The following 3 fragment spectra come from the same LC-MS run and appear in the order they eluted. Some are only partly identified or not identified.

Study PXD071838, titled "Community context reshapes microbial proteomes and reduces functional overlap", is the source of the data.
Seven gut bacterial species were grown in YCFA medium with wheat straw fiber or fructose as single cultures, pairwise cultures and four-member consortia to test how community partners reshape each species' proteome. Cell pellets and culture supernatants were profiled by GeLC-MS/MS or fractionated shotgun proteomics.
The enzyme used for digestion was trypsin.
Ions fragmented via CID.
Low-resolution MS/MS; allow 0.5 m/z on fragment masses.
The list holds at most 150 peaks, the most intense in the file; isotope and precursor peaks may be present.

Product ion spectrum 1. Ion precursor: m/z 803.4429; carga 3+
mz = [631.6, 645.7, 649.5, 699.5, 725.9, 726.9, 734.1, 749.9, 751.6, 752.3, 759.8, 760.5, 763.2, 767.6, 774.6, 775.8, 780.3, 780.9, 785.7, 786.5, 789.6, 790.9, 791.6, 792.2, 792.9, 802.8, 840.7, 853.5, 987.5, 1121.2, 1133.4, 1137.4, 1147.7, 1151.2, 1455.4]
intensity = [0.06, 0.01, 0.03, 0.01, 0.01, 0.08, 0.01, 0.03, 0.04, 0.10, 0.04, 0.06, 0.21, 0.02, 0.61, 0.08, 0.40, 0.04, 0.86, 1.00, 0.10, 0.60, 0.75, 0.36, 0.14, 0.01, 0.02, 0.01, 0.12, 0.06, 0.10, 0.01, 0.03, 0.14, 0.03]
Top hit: no confident match
Neutral mass: 2407.307 Da

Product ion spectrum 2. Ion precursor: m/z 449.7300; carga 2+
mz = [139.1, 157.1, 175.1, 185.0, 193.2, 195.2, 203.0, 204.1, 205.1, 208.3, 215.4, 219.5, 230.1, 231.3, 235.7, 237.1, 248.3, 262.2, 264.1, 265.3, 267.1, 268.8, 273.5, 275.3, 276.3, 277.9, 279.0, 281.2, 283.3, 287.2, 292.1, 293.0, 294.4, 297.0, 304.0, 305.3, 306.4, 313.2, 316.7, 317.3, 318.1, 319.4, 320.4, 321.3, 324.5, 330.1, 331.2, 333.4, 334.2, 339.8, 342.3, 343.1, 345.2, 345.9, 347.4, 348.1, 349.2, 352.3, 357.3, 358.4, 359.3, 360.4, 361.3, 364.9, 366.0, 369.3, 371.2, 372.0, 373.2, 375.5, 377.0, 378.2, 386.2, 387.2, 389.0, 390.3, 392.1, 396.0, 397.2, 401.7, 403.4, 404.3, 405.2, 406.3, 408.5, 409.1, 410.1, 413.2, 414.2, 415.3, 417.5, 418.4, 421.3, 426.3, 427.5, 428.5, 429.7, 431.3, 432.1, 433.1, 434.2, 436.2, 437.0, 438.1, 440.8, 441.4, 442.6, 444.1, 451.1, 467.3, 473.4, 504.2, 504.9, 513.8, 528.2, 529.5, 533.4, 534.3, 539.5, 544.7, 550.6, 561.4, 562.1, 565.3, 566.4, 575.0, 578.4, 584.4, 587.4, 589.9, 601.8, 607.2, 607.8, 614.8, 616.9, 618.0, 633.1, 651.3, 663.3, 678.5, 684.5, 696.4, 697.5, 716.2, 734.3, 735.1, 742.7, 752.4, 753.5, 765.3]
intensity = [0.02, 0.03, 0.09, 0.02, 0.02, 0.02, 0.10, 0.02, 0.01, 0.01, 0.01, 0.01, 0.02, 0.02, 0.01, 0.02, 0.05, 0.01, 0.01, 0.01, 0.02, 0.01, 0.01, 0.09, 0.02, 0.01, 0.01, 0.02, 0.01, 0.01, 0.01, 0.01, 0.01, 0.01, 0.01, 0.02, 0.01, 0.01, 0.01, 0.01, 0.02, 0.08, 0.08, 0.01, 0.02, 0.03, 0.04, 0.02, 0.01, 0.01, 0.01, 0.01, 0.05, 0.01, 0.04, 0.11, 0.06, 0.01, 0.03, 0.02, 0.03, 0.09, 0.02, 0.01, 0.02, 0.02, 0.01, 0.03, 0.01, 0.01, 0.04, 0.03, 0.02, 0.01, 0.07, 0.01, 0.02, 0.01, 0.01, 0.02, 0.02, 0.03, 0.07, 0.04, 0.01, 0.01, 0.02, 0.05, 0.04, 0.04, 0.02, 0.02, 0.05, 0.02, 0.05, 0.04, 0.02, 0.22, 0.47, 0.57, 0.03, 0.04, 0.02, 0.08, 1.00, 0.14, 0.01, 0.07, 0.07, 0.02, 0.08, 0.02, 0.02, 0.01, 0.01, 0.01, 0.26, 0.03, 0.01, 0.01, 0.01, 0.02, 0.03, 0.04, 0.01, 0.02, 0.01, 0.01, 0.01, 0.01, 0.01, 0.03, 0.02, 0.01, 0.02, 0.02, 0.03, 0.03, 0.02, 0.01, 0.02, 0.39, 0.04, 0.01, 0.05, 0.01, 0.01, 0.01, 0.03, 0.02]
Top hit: DSYTLATK
Confidence: fairly confident
Calculated mass: 897.4444 Da; Neutral mass: 897.445 Da
Fragment assignments: 440.8 [prec-18(2+)], 432.1 [y4], 696.4 [y6], 533.4 [y5], 348.1 [b3-18], 203.0 [b2], 175.1 [a2], 319.4 [y3], 734.3 [b7-18], 248.3 [y2], 697.5 [y6+i], 534.3 [y5+i], 651.3 [b6], 467.3 [b4], 185.0 [b2-18]

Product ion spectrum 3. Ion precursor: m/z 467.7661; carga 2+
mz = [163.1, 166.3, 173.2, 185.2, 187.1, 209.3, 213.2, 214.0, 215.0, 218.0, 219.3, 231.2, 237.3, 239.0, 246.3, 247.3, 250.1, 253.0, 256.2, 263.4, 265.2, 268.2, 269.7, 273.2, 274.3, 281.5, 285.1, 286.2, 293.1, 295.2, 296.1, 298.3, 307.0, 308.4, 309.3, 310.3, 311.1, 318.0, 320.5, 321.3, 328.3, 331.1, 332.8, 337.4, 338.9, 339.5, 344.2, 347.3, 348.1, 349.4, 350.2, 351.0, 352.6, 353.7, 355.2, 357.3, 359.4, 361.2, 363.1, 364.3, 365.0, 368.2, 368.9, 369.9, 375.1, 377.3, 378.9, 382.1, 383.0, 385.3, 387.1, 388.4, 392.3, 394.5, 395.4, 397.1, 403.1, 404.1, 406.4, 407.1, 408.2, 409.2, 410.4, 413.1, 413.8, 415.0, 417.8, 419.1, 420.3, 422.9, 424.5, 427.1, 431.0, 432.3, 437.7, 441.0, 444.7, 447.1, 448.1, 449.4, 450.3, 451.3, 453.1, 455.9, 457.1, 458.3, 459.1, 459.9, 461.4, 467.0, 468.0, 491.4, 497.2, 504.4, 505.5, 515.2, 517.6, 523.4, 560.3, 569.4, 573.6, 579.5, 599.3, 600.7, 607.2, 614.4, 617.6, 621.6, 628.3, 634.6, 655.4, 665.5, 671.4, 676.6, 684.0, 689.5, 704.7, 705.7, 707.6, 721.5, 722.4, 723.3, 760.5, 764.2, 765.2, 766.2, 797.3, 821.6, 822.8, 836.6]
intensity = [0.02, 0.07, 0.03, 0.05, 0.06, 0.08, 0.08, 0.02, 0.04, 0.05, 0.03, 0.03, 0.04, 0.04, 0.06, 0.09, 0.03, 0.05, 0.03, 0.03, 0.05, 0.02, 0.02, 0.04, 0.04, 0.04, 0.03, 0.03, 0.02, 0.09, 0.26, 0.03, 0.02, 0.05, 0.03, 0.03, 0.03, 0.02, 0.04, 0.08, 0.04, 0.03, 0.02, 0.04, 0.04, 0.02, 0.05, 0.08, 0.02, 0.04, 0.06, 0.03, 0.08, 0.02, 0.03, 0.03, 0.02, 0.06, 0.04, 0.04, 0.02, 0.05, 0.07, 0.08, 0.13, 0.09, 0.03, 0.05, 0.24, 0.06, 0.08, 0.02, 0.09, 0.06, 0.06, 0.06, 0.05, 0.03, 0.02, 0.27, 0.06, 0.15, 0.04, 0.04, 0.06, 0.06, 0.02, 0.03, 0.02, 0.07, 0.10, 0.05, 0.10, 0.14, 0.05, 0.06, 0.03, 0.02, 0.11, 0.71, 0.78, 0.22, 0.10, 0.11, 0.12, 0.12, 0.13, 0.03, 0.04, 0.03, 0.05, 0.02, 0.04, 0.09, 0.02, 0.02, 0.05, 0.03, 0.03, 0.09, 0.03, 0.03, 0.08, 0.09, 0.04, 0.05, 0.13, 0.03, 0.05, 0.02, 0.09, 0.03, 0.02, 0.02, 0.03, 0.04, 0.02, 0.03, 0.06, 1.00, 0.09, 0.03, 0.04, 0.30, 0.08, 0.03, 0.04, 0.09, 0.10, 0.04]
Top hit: unidentified
Neutral mass: 933.518 Da